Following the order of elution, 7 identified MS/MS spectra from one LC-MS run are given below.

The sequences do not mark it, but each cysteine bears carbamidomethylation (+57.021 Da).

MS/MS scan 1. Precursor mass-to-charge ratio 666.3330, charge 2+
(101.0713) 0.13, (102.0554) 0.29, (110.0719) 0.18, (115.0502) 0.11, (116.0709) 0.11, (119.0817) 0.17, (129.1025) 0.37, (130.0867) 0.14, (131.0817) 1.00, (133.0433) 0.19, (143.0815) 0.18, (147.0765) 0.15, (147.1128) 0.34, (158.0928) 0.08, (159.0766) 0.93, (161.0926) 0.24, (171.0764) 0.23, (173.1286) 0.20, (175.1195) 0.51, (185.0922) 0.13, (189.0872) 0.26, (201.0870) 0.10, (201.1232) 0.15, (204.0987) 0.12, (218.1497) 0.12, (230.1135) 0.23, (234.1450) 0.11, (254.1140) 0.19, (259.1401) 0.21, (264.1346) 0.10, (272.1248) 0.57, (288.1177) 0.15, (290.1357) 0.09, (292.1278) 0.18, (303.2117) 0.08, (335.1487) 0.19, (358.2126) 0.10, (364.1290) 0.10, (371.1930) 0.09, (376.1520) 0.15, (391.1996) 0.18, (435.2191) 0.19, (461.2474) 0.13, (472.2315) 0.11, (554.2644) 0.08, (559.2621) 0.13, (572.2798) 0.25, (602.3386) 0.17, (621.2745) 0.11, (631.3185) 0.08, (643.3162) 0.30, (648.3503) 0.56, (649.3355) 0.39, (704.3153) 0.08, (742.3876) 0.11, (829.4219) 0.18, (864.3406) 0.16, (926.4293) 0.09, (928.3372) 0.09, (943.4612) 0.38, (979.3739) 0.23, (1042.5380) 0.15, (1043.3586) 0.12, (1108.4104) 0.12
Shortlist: {"TSTVNSVAHSNSK": 0.99}
Monoisotopic mass: 1330.6477 Da
Error: +2.8 ppm
Source protein: Survival motor neuron protein (smn-1, G5EC16)
Interpreted peaks:
- 147.11: y1
- 234.15: y2
- 435.22: y4
- 572.28: y5
- 643.32: y6
- 742.39: y7
- 829.42: y8
- 943.46: y9
- 472.23: y9^2
- 1042.54: y10
- 189.09: b2
- 290.14: b3
- 129.10: y1-H2O
- 130.09: y1-NH3
- 554.26: y5-H2O
- 926.43: y9-NH3
- 171.08: b2-H2O
- 272.12: b3-H2O
- 371.19: b4-H2O
- 161.09: a2
- 110.07: immonium H

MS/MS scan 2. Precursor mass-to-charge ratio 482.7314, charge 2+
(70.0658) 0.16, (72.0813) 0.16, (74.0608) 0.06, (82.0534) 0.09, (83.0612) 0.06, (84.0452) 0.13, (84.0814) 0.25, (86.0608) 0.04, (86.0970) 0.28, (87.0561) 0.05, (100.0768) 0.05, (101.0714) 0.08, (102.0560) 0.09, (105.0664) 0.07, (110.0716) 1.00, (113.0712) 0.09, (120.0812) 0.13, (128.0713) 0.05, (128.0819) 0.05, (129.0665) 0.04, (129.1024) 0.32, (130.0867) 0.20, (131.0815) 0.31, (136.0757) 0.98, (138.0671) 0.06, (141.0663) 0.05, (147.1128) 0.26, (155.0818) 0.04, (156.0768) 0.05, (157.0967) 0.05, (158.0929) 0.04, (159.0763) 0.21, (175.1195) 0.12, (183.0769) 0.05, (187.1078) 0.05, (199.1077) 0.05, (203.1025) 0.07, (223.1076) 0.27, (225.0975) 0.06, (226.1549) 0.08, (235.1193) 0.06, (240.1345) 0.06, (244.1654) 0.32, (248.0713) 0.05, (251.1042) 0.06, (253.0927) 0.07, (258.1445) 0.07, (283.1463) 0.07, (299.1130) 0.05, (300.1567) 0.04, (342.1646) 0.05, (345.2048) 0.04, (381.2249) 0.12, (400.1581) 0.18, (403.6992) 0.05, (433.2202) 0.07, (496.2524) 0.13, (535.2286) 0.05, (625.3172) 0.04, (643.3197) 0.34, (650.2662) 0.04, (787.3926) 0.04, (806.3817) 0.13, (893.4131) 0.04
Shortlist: {"ASYFDHPK": 0.99}
Monoisotopic mass: 963.4450 Da
Error: +3.3 ppm
Source protein: Laminin-like protein epi-1 (epi-1, Q21313)
Interpreted peaks:
- 147.11: y1
- 244.17: y2
- 381.22: y3
- 496.25: y4
- 643.32: y5
- 806.38: y6
- 403.70: y6^2
- 893.41: y7
- 159.08: b2
- 129.10: y1-H2O
- 130.09: y1-NH3
- 226.15: y2-H2O
- 141.07: b2-H2O
- 131.08: a2
- 223.11: SY-CO internal
- 225.10: DH-CO internal
- 235.12: HP internal
- 251.10: SY internal
- 253.09: DH internal
- 400.16: FDH internal
- 70.07: immonium P
- 84.08: immonium K-NH3
- 110.07: immonium H
- 120.08: immonium F
- 136.08: immonium Y

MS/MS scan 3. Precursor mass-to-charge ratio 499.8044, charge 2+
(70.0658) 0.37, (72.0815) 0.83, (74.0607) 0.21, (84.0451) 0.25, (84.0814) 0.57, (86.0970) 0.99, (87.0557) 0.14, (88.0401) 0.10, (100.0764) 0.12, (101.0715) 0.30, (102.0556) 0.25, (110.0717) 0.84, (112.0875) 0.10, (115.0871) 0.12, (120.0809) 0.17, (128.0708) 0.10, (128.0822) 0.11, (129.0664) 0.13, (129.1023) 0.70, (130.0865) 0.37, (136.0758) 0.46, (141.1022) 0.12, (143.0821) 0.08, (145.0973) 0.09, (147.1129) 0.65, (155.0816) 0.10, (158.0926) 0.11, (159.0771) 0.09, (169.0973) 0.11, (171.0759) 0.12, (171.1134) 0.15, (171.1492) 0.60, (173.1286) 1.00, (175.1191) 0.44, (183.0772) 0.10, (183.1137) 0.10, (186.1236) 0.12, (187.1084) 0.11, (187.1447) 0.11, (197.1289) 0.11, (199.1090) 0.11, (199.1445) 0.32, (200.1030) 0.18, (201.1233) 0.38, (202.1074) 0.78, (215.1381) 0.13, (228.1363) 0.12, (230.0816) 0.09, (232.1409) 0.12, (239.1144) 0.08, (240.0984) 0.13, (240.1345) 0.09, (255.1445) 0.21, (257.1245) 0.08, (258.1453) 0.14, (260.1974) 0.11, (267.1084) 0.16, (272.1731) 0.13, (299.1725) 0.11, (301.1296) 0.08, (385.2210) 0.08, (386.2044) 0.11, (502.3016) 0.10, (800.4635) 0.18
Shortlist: {"VVAQVVQQK": 0.90}
Monoisotopic mass: 997.5920 Da
Error: +2.2 ppm
Source protein: Membrane-associated protein gex-3 (gex-3, P55163)
Interpreted peaks:
- 147.11: y1
- 502.30: y4
- 800.46: y7
- 199.14: b2
- 129.10: y1-H2O
- 130.09: y1-NH3
- 258.15: y2-NH3
- 385.22: y3-H2O
- 386.20: y3-NH3
- 171.15: a2
- 299.17: VAQ internal
- 72.08: immonium V
- 84.05: immonium Q-NH3
- 84.08: immonium K-NH3
- 101.07: immonium Q

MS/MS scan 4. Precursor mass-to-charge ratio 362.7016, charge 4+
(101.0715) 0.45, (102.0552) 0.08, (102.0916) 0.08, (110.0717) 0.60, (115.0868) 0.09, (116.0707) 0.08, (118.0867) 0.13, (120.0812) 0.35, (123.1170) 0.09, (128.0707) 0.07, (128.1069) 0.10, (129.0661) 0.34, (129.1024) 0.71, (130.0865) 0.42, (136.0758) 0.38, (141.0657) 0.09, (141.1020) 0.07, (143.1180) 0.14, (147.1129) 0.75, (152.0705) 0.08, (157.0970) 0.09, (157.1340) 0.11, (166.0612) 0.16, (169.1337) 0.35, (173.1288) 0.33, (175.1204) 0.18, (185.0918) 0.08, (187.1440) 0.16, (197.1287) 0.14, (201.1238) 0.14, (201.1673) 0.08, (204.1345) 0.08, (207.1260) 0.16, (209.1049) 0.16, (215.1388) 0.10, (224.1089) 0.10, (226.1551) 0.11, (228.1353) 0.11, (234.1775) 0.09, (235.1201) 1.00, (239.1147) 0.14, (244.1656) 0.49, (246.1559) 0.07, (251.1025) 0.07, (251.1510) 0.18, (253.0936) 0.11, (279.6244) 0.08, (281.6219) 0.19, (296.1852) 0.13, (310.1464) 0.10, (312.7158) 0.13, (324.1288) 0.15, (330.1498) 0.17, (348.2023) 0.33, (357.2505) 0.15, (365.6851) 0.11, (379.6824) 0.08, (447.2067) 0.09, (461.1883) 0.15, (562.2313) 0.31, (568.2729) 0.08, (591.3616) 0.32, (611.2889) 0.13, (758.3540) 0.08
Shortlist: {"VTHAHDPVPHLPK": 0.99}
Monoisotopic mass: 1446.7732 Da
Error: +2.8 ppm
Source protein: Fungal lipase-type domain-containing protein (CELE_T21H3.1, H2KZV5)
Interpreted peaks:
- 147.11: y1
- 244.17: y2
- 357.25: y3
- 591.36: y5
- 296.19: y5^2
- 201.12: b2
- 758.35: b7
- 379.68: b7^2
- 129.10: y1-H2O
- 130.09: y1-NH3
- 226.16: y2-H2O
- 173.13: a2
- 324.13: AHD internal
- 348.20: PHL internal
- 447.21: THAH internal
- 461.19: HAHD internal
- 110.07: immonium H

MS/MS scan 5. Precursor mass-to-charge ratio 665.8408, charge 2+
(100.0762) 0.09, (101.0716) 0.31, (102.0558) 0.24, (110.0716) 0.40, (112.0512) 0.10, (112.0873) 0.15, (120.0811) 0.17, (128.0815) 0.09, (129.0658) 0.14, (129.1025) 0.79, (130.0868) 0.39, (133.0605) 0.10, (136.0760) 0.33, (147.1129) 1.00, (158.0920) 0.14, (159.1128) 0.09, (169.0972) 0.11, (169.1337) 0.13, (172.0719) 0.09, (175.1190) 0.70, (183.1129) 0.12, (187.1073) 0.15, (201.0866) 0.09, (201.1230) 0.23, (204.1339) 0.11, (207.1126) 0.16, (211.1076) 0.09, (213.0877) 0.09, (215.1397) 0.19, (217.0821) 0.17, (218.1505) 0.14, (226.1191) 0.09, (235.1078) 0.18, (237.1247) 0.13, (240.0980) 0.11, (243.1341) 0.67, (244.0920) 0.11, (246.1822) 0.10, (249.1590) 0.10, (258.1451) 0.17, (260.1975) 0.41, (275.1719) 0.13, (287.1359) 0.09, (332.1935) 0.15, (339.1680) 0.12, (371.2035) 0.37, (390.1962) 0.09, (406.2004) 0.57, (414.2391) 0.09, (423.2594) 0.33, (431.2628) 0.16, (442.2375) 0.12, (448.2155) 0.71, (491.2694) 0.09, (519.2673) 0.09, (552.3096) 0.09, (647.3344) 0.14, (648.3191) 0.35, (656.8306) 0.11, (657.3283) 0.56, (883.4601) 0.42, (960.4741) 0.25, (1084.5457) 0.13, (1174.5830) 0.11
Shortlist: {"RVDAVNIDGSER": 0.90}
Monoisotopic mass: 1329.6637 Da
Error: +2.5 ppm
Source protein: Low-density lipoprotein receptor-related protein (lrp-1, Q04833)
Interpreted peaks:
- 175.12: y1
- 448.22: y4
- 960.47: y9
- 371.20: b3
- 442.24: b4
- 883.46: b8
- 158.09: y1-NH3
- 287.14: y2-NH3
- 656.83: p-H2O^2
- 657.33: p-NH3^2
- 102.06: immonium E
- 112.09: immonium R-NH3

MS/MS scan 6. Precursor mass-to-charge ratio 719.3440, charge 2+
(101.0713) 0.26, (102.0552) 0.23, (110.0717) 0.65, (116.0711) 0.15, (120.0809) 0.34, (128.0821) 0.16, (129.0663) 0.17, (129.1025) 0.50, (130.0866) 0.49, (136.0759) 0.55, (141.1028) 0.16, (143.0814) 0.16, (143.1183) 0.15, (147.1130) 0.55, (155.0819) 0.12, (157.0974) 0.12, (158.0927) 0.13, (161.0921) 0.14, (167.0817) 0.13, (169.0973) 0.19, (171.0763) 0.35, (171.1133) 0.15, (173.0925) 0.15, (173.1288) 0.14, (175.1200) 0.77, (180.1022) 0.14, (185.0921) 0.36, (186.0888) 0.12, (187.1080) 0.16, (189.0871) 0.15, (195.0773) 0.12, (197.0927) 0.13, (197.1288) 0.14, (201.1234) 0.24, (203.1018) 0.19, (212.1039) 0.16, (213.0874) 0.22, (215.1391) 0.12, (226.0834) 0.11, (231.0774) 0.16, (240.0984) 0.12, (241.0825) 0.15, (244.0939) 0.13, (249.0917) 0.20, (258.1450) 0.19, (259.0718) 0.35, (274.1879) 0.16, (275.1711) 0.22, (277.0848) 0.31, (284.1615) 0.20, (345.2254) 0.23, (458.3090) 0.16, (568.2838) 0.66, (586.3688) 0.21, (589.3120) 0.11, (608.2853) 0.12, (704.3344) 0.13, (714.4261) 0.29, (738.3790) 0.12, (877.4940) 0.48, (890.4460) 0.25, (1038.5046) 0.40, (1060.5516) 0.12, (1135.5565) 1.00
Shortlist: {"M[+15.9949]ETAVSVDWQQK": 0.90}
Monoisotopic mass: 1436.6606 Da
Error: +8.9 ppm
Source protein: Piezo-type mechanosensitive ion channel component 1 (pezo-1, A0A061ACU2)
Interpreted peaks:
- 147.11: y1
- 275.17: y2
- 589.31: y4
- 704.33: y5
- 890.45: y7
- 1060.55: y9
- 277.08: b2
- 129.10: y1-H2O
- 130.09: y1-NH3
- 258.15: y2-NH3
- 213.09: b2-CH4SO
- 259.07: b2-H2O
- 249.09: a2
- 101.07: immonium Q
- 102.06: immonium E

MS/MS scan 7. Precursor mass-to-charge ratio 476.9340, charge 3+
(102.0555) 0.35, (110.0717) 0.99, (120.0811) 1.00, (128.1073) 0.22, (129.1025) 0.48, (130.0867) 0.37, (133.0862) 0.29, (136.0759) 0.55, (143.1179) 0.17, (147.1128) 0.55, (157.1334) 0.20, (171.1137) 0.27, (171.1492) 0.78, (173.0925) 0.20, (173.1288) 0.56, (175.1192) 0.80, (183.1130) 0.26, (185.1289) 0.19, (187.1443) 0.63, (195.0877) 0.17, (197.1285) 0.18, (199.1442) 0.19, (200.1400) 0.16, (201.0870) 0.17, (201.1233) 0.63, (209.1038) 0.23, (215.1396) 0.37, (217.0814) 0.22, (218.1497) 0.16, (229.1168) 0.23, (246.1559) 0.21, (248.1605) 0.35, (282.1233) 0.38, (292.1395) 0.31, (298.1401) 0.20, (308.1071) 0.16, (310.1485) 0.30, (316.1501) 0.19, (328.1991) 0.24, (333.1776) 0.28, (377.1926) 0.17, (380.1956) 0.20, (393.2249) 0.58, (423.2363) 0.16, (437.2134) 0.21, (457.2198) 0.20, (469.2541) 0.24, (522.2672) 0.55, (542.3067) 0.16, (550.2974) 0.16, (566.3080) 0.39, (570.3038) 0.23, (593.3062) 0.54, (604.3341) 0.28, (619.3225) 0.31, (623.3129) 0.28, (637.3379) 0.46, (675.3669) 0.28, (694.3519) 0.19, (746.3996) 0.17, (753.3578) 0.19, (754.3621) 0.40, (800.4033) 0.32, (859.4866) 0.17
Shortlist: {"ITAHFIAAGGEITK": 0.99}
Monoisotopic mass: 1427.7773 Da
Error: +2.0 ppm
Source protein: Activin_recp domain-containing protein (CELE_K12B6.9, Q6A597)
Interpreted peaks:
- 147.11: y1
- 248.16: y2
- 604.33: y6
- 675.37: y7
- 746.40: y8
- 859.49: y9
- 215.14: b2
- 423.24: b4
- 570.30: b5
- 129.10: y1-H2O
- 130.09: y1-NH3
- 197.13: b2-H2O
- 187.14: a2
- 542.31: a5
- 292.14: TAH-H2O internal
- 310.15: TAH internal
- 457.22: TAHF internal
- 469.25: AHFI internal
- 102.06: immonium E
- 110.07: immonium H
- 120.08: immonium F

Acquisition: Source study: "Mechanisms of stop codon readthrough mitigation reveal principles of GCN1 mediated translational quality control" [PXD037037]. The study covers Caenorhabditis elegans and Homo sapiens. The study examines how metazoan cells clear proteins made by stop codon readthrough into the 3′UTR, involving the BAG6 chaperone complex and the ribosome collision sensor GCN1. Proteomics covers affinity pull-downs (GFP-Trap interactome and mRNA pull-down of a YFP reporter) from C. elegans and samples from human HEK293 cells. Enzyme used for proteolysis: trypsin. The mass spectrometer used was Q Exactive HF, with HCD as the fragmentation method.